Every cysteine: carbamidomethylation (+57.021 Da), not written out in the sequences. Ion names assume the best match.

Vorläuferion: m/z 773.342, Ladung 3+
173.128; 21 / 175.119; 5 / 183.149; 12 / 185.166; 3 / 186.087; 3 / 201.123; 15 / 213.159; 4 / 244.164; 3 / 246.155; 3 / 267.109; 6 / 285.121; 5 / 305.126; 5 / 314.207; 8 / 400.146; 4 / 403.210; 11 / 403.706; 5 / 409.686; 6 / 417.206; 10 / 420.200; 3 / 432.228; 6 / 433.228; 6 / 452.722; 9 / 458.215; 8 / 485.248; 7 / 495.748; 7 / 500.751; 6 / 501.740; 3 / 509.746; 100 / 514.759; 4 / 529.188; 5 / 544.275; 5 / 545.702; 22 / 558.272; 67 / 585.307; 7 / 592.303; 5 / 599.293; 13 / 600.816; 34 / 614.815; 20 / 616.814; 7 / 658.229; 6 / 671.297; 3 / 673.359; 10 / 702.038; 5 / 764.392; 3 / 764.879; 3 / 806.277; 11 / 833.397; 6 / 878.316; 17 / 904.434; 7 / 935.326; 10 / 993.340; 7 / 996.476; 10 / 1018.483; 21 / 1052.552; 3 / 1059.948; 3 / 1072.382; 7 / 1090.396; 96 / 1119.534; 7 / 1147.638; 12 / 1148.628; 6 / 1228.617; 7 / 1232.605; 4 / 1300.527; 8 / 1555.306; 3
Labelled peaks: 285.121 -> y2 +EH | 400.146 -> y3 +D | 529.188 -> y4 +E | 658.229 -> y5 +E | 878.316 -> y7 +GY | 993.340 -> y8 +D | 1090.396 -> y9 +P | 545.702 -> y9++ | 1300.527 -> y11 +PL | 201.123 -> b2 +SL | 485.248 -> b4 +FH | 599.293 -> b5 +N | 833.397 -> b7 +PH | 417.206 -> b7++ | 904.434 -> b8 +A | 452.722 -> b8++ | 1018.483 -> b9 +N | 509.746 -> b9++ | 558.272 -> b10++ +P | 1228.617 -> b11 +L | 614.815 -> b11++ | 267.109 -> y2-H2O | 1072.382 -> y9-H2O | 173.128 -> a2 | 186.087 -> int AN | 420.200 -> int NPHA
Candidate: SLFHNPHANPLPDGYEEDEH
How sure: 0.99
Modified residues: none | Matched intensity: 66% | Bond coverage: 14 of 19 | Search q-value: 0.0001 | Protein match: Cytochrome c oxidase subunit (PSYICH_LOCUS3504, A0A9P0G4X6) | Organism: Psylliodes chrysocephalus

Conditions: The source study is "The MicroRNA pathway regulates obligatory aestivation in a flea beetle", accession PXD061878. The sample was obtained from Psylliodes chrysocephalus. The sample: material: whole body, adult females (pool of 4). Enzyme: trypsin. Instrument = Q Exactive; fragmentation = HCD.